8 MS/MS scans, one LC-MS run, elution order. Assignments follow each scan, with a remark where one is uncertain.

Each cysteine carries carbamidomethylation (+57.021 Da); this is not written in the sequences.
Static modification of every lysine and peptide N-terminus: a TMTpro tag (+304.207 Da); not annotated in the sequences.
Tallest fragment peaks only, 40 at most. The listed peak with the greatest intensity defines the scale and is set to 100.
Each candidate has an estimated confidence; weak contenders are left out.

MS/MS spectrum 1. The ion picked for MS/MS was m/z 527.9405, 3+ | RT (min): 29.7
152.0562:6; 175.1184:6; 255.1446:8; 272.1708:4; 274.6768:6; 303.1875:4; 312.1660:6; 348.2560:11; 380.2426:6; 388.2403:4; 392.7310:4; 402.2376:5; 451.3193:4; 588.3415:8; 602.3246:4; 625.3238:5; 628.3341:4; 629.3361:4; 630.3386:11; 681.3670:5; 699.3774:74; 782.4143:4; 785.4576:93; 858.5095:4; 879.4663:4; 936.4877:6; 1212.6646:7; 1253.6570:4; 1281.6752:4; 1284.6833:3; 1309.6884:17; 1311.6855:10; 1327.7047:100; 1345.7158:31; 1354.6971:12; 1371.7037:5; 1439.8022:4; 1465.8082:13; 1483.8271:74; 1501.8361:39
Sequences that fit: {"SRGPT(ph)PTATGPR": 0.99}
Annotation: {"175.12": "y1", "272.17": "y2", "602.32": "y6", "699.38": "y7", "274.68": "b2 2+", "303.19": "b3 2+", "255.14": "y2-NH3", "312.17": "y3-NH3", "681.37": "y7-H2O", "782.41": "y8-H3PO4", "879.47": "y9-H3PO4", "936.49": "y10-H3PO4", "588.34": "b3-NH3", "785.46": "b5-H3PO4", "1212.66": "b10-H3PO4"}

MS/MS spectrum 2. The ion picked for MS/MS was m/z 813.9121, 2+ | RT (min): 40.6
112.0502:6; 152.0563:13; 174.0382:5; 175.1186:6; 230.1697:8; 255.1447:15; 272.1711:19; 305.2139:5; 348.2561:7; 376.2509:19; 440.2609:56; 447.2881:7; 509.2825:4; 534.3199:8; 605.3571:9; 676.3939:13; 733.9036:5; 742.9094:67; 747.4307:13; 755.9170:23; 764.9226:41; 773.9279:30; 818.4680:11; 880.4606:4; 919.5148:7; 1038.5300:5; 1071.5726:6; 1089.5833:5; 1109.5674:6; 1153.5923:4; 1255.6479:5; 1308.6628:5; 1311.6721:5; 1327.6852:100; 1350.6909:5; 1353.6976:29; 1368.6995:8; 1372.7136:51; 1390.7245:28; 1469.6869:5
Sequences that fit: {"AASAAAATTS(ph)PAPR": 0.80, "AASAAAATT(ph)SPAPR": 0.20}
These differ only in where the modification sits.
Annotation, taking the likeliest candidate: {"175.12": "y1", "272.17": "y2", "440.26": "y4", "376.25": "b1", "447.29": "b2", "534.32": "b3", "605.36": "b4", "676.39": "b5", "747.43": "b6", "818.47": "b7", "919.51": "b8", "255.14": "y2-NH3", "509.28": "y5-H3PO4", "1153.59": "y13-H3PO4", "1089.58": "b10-H3PO4", "348.26": "a1", "764.92": "p-H3PO4 2+", "305.21": "cleaved tag"}

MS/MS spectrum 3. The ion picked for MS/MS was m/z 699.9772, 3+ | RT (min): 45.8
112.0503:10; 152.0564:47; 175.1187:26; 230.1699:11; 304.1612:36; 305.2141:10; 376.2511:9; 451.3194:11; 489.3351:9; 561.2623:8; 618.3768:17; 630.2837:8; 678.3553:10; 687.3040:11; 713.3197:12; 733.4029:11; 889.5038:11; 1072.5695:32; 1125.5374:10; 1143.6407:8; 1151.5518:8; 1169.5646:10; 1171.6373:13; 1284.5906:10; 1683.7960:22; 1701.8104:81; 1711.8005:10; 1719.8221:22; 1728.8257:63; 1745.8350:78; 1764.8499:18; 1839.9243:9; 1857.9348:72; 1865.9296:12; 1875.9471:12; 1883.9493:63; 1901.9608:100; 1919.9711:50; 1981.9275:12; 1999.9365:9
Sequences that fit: {"ALEDRNS(ph)VTS(ph)QEER": 0.75, "ALEDRNSVT(ph)S(ph)QEER": 0.20}
These differ only in where the modification sits.
Annotation, taking the likeliest candidate: {"175.12": "y1", "304.16": "y2", "561.26": "y4", "376.25": "b1", "489.34": "b2", "618.38": "b3", "733.40": "b4", "889.50": "b5", "630.28": "y5-H3PO4", "1072.57": "b7-H3PO4", "1171.64": "b8-H3PO4", "305.21": "cleaved tag"}

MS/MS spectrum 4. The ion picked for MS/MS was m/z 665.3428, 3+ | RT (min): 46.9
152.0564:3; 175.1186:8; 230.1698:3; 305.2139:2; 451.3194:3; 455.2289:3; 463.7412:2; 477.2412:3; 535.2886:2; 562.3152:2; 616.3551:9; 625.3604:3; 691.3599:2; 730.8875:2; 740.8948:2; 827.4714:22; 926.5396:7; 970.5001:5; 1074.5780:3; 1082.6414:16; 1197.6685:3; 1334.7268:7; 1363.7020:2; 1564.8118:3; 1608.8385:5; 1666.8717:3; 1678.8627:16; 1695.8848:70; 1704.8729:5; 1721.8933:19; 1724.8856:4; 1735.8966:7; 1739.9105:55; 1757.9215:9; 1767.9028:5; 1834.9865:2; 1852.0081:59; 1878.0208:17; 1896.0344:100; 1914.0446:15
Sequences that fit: {"S(ph)TSHDRVPQSVQIR": 0.65, "STS(ph)HDRVPQSVQIR": 0.20, "ST(ph)SHDRVPQSVQIR": 0.15}
These differ only in where the modification sits.
Annotation, taking the likeliest candidate: {"175.12": "y1", "827.47": "y7", "926.54": "y8", "1082.64": "y9", "1197.67": "y10", "1334.73": "y11", "562.32": "b3-H3PO4", "970.50": "b6-H3PO4", "535.29": "b7-H3PO4 2+", "691.36": "b10-H3PO4 2+", "740.89": "b11-H3PO4 2+", "1608.84": "b12-H3PO4", "305.21": "cleaved tag"}

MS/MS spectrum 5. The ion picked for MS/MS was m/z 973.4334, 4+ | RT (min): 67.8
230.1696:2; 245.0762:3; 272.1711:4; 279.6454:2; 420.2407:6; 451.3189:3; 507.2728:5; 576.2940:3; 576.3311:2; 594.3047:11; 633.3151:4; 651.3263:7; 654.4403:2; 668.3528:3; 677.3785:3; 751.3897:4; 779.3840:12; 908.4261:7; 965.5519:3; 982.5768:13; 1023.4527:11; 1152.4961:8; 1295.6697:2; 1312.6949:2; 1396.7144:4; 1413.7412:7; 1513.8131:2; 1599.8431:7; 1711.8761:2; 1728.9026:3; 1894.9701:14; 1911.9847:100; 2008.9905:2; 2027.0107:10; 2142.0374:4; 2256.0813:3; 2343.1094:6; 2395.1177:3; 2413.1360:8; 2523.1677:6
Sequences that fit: {"DSSGQEDETQS(ph)SNDDPSQSVTSQDAQEIIRPR": 0.50, "DSSGQEDET(ph)QSSNDDPSQSVTSQDAQEIIRPR": 0.30, "DSSGQEDETQSS(ph)NDDPSQSVTSQDAQEIIRPR": 0.20}
These differ only in where the modification sits.
Annotation, taking the likeliest candidate: {"272.17": "y2", "654.44": "y5", "982.58": "y8", "1312.69": "y11", "1413.74": "y12", "1599.84": "y14", "1911.98": "y17", "2027.01": "y18", "2142.04": "y19", "2256.08": "y20", "2343.11": "y21", "420.24": "b1", "507.27": "b2", "594.30": "b3", "651.33": "b4", "779.38": "b5", "908.43": "b6", "1023.45": "b7", "1152.50": "b8", "965.55": "y8-NH3", "1295.67": "y11-NH3", "1396.71": "y12-NH3", "1894.97": "y17-NH3", "2008.99": "y18-H2O", "576.29": "b3-H2O", "633.32": "b4-H2O", "751.39": "a5", "245.08": "int. ED"}

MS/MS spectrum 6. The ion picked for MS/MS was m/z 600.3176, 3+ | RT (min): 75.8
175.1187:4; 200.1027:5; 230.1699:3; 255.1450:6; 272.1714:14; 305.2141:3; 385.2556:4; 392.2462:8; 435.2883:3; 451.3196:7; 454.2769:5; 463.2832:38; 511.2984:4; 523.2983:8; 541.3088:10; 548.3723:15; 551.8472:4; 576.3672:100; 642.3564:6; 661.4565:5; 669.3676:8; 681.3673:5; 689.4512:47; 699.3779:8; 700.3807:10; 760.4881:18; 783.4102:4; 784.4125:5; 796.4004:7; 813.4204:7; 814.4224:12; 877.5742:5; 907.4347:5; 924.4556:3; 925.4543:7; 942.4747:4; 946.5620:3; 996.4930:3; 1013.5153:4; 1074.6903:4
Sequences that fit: {"SALLAQNGTSS(ph)LPR": 0.80, "SALLAQNGTS(ph)SLPR": 0.15}
These differ only in where the modification sits.
Annotation, taking the likeliest candidate: {"175.12": "y1", "272.17": "y2", "385.26": "y3", "392.25": "b1", "463.28": "b2", "576.37": "b3", "689.45": "b4", "760.49": "b5", "255.15": "y2-NH3", "454.28": "y4-H3PO4", "541.31": "y5-H3PO4", "642.36": "y6-H3PO4", "699.38": "y7-H3PO4", "813.42": "y8-H3PO4", "435.29": "a2", "548.37": "a3", "661.46": "a4", "200.10": "int. AQ", "305.21": "cleaved tag"}

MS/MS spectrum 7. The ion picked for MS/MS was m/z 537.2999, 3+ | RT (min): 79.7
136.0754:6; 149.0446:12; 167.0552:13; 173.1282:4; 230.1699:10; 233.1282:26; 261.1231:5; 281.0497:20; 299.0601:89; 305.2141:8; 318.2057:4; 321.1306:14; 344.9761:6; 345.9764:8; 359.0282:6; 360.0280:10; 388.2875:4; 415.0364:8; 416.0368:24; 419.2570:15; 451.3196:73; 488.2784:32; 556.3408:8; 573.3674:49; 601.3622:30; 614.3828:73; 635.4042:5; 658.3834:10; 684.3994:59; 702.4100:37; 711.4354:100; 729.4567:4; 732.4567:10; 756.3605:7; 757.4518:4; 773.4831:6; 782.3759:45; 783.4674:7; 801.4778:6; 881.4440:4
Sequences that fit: {"NS(ph)ITVPYK": 0.99}
Annotation: {"451.32": "y1", "614.38": "y2", "711.44": "y3", "419.26": "b1", "488.28": "b2-H3PO4", "601.36": "b3-H3PO4", "702.41": "b4-H3PO4", "782.38": "b4-H2O", "801.48": "b5-H3PO4", "881.44": "b5-H2O", "233.13": "int. PY-CO", "261.12": "int. PY", "136.08": "imm(Y)", "305.21": "cleaved tag"}

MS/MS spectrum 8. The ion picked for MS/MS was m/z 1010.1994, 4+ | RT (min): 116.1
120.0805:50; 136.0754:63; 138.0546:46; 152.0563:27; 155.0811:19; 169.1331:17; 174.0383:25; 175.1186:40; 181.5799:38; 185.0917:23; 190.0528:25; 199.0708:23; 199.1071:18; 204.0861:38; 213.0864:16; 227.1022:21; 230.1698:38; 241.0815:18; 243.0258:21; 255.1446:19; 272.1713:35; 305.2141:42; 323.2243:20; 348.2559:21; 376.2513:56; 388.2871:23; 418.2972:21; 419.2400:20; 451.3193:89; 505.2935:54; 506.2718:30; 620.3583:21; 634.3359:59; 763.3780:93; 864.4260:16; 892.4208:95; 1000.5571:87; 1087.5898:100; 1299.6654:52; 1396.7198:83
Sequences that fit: {"AEEEECENDGVGGSLLCSYGT(ph)PPDSPGNLLSFPR": 0.30, "AEEEECENDGVGGS(ph)LLCSYGTPPDSPGNLLSFPR": 0.25, "AEEEECENDGVGGSLLCS(ph)YGTPPDSPGNLLSFPR": 0.20, "AEEEECENDGVGGSLLCSY(ph)GTPPDSPGNLLSFPR": 0.15}
These differ only in where the modification sits.
Annotation, taking the likeliest candidate: {"175.12": "y1", "272.17": "y2", "419.24": "y3", "506.27": "y4", "1000.56": "y9", "1087.59": "y10", "1299.67": "y12", "1396.72": "y13", "376.25": "b1", "505.29": "b2", "634.34": "b3", "763.38": "b4", "892.42": "b5", "255.14": "y2-NH3", "348.26": "a1", "864.43": "a5", "155.08": "int. PG", "185.09": "int. SP", "213.09": "int. PD", "120.08": "imm(F)", "136.08": "imm(Y)", "305.21": "cleaved tag"}

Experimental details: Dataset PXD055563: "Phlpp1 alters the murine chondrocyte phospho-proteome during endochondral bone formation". Origin (species): Mus musculus. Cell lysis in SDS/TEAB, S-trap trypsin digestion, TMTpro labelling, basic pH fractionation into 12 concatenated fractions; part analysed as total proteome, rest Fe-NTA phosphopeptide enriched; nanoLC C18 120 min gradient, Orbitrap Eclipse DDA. Sample details: material: chondrocytes; extract: phosphopeptide enriched (Fe-NTA); fraction: 02. Proteins were digested with trypsin.